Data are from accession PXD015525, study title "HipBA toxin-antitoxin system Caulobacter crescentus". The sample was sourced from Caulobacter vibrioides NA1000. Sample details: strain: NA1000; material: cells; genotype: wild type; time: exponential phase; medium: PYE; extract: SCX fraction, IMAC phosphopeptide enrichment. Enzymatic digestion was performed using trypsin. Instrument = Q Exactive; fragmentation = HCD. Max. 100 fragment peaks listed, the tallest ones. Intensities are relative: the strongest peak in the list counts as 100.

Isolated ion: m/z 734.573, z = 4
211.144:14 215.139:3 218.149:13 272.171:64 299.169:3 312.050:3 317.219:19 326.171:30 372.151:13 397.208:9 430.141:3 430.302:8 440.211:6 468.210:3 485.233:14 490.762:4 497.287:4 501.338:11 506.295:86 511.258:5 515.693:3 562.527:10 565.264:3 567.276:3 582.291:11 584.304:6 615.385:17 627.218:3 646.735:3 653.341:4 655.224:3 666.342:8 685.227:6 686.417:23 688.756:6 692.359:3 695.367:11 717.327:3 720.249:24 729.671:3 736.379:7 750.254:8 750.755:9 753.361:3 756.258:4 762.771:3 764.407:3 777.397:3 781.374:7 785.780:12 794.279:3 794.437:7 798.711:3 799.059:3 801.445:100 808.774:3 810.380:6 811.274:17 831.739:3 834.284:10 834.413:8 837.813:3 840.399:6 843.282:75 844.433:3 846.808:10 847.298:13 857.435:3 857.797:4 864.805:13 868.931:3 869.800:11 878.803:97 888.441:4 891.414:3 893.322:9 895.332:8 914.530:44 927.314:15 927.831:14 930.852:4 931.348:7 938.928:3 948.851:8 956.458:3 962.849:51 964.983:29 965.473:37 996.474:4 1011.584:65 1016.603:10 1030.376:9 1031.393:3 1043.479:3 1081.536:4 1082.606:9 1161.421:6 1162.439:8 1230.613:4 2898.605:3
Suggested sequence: ADMDDHAHHMMM[Oxidation]MDAPAPLDANAIVAK (0.90) / ADMDDHAHHMM[Oxidation]MMDAPAPLDANAIVAK (0.05)
Positional isomers that this scan does not fully resolve.
Modifications: oxidation on M12 | Molecular formula: C121H191N35O40S5 | Intensity explained: 64% | Protein match: PiuB-related membrane protein (CCNA_03616, A0A0H3CDU1) | Position in protein: 276-302 | Precursor neutral mass: 2934.263 Da | Order taken from the database: A1-H6, A26-K27
What each peak is for the first candidate: y2 +AK = 218.15 | y3 +V = 317.22 | y4 +I = 430.30 | y5 +A = 501.34 | y6 +N = 615.39 | y7 +A = 686.42 | y8 +D = 801.45 | y9 +L = 914.53 | y10 +P = 1011.58 | y10^2 = 506.30 | y11 +A = 1082.61 | b6 = 685.23 | b7 +A = 756.26 | b8 +H = 893.32 | b9 +H = 1030.38 | b9^2 = 515.69 | b10 +M = 1161.42 | b11^2 +M = 646.74 | b12^2 +M[Oxidation] = 720.25 | b13^2 +M = 785.78 | b14^2 +D = 843.28 | b14^3 = 562.53 | b15^2 +A = 878.80 | b16^2 +P = 927.31 | b17^2 +A = 962.85 | y10-H2O^2 = 497.29 | b14-H2O^2 = 834.28 | b15-H2O^2 = 869.80 | int PL = 211.14 | int NAI = 299.17 | int PLD = 326.17 | int DANA = 372.15 | int APLD = 397.21 | int PLDANA = 582.29